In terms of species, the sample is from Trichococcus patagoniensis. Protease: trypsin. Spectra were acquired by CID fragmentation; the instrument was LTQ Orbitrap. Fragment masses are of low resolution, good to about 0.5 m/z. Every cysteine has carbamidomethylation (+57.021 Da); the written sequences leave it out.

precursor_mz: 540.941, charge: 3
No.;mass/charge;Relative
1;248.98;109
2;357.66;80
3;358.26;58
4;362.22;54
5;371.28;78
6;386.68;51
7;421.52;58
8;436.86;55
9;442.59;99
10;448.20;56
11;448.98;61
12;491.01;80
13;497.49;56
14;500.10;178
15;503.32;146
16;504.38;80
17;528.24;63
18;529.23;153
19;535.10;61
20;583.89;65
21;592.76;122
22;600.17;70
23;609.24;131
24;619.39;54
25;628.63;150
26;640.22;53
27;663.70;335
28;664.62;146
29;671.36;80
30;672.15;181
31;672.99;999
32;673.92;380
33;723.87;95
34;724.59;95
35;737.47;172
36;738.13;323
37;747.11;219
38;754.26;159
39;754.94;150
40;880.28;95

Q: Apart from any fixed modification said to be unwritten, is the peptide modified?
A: No modification to report.

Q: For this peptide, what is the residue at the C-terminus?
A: Lysine [K].

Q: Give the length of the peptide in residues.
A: Peptide length = 13 residues.

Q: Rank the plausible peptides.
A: LYCADKETHVEKK (0.99)

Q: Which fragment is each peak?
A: 503.32 [y4], 640.22 [y5], 371.28 [y6^2+], 500.10 [y8^2+], 592.76 [y10^2+], 672.99 [y11^2+], 448.98 [y11^3+], 754.26 [y12^2+], 880.28 [b7], 609.24 [b10^2+], 738.13 [b12^2+], 362.22 [y6-18^2+], 583.89 [y10-18^2+], 491.01 [y8-18^2+ or b8^2+], 535.10 [precursor-18^3+]